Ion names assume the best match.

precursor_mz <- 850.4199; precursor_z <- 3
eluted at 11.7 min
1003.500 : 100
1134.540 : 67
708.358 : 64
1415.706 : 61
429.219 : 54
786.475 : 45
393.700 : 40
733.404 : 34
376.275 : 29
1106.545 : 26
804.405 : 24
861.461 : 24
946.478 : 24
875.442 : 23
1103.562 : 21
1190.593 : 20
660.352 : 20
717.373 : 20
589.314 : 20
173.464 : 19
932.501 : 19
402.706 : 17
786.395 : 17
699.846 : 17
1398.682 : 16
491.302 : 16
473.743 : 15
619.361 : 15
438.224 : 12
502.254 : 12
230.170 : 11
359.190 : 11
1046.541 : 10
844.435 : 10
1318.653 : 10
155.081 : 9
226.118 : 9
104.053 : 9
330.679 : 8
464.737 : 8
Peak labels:
ion	m/z
y1+	376.275
y2+	491.302
y3+	619.361
y4+	733.404
y5+	861.461
y6+	932.501
y7+	1046.541
y8+	1103.562
y9+	1190.593
y11+	1318.653
y12+	1415.706
y12++	708.358
b5+	589.314
b6+	660.352
b7+	717.373
b8+	804.405
b9+	875.442
b10+	946.478
b11+	1003.500
b12+	1134.540
y5-NH3+	844.435
y12-NH3+	1398.682
y12-NH3++	699.846
b8-H2O+	786.395
a12+	1106.545
int. PG	155.081
int. PGA	226.118
immonium M	104.053
intact tag	230.170
Candidate peptides:
1) (+229.16)-GGSSAAGSAAGMPGASGNAQNQDK(+229.16) [0.99]
Calculated mass: 2548.2342 Da
Intensity explained: 76%
Bond coverage: 18 of 23
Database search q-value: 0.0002
Taxon: Chaetomium thermophilum
Measured neutral mass: 2548.238 Da
Order taken from the database: G1-A5, G14-A15

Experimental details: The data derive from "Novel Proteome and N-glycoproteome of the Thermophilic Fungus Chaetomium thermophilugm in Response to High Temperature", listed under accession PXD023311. The sample was sourced from Thermochaetoides thermophila. The study asks how the thermophilic fungus Chaetomium thermophilum adapts to high temperature. Mycelia grown for 3 days at the minimum, optimum and maximum growth temperatures (30, 50 and 55 °C) were compared by TMT-labelled quantitative proteomics and HILIC-enriched N-glycoproteomics. Sample details: strain: CGMCC 3.17990; material: mycelium; medium: CCM medium; time: 3 days growth; temperature: 30, 50 and 55 °C mixed in one TMT set; fraction: 15. Enzyme used for proteolysis: trypsin. The measurements used Q Exactive Plus as the mass spectrometer and HCD for fragmentation.